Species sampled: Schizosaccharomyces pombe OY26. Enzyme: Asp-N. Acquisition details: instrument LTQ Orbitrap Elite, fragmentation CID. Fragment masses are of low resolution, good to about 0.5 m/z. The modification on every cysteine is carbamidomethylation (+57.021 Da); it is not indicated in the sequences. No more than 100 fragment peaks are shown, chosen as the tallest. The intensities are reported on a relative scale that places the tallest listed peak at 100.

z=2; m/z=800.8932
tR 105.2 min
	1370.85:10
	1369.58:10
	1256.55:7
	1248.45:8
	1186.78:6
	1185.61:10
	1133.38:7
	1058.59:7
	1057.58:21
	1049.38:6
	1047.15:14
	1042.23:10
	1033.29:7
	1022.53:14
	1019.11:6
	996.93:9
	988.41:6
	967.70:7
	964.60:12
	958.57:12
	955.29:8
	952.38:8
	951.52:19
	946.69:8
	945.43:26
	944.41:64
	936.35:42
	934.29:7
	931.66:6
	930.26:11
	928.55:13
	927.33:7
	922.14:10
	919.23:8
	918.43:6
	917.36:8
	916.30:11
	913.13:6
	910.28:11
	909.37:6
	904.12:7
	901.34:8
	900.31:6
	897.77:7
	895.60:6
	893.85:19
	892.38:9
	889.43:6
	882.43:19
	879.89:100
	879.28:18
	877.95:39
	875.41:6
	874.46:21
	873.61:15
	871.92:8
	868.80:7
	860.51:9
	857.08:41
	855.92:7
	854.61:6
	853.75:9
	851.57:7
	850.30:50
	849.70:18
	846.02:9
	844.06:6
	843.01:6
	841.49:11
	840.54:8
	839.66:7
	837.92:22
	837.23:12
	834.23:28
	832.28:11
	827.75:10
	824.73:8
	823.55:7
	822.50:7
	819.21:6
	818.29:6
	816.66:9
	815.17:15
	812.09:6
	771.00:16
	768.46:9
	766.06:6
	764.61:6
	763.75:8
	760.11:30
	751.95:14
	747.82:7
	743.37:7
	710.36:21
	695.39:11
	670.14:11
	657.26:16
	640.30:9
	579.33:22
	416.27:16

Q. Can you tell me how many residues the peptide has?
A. Its length is 14 residues.

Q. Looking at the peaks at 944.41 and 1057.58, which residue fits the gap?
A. A gap of 113.17 fits leucine or isoleucine (L/I), residue mass 113.08.

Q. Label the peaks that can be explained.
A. 579.33: y5, 710.36: y6, 944.41: y8, 1057.58: y9, 1185.61: y10, 743.37: y13++, 657.26: b6, 1022.53: b9, 1256.55: b11, 1369.58: b12, 640.30: b6-NH3, 874.46: b8-NH3, 416.27: y4 or b4, 875.41: b8-NH3 isotope, 945.43: y8 isotope, 1058.59: y9 isotope, 1186.78: y10 isotope

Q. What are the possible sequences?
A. DVSNQLYAMYAIGR (confident)

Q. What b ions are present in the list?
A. b6, b9, b11 and b12.

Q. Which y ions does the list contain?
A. y5, y6, y8, y9, y10 and y13.

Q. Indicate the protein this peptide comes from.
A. V-type proton ATPase subunit B (vma2, P31411), residues 395 to 408.